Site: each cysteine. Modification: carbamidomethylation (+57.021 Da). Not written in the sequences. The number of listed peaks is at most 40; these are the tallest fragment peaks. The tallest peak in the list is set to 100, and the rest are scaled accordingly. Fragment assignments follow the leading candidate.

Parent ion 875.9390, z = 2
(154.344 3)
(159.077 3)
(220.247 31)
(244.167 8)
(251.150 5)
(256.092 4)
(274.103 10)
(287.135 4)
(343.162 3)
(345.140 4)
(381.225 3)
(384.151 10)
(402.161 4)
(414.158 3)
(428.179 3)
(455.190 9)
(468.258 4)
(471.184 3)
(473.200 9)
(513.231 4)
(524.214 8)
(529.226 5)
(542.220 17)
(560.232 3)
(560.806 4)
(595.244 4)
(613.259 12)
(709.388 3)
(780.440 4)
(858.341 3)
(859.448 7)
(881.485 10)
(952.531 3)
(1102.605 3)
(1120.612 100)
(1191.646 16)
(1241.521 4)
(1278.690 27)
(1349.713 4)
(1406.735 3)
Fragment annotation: 244.17: y2+, 381.23: y3+, 468.26: y4+, 709.39: y6+, 780.44: y7+, 881.49: y8+, 952.53: y9+, 1120.61: y11+, 560.81: y11++, 1191.65: y12+, 1278.69: y13+, 1349.71: y14+, 1406.74: y15+, 159.08: b2+, 274.10: b3+, 345.14: b4+, 402.16: b5+, 473.20: b6+, 560.23: b7+, 1102.61: y11-H2O+, 256.09: b3-H2O+, 384.15: b5-H2O+, 455.19: b6-H2O+, 542.22: b7-H2O+, 613.26: b8-H2O+, 287.14: internal-AGAS
Best candidate: ASDAGASAPAATAQISHPK, near certain, 99%
Mods: none
Molecular formula: C73H119N23O27
Monoisotopic mass: 1749.8646 Da
Error: -0.6 ppm
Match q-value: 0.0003
Organism: Drosophila melanogaster
Observed mass: 1749.863 Da

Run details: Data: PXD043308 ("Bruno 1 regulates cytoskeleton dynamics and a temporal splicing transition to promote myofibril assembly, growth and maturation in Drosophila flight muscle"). Organism: Drosophila melanogaster. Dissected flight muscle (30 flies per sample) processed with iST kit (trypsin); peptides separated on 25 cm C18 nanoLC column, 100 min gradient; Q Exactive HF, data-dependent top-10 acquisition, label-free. The sample: material: flight muscle. The proteins were cleaved with trypsin. Fragment spectra were generated by HCD and measured on Q Exactive HF.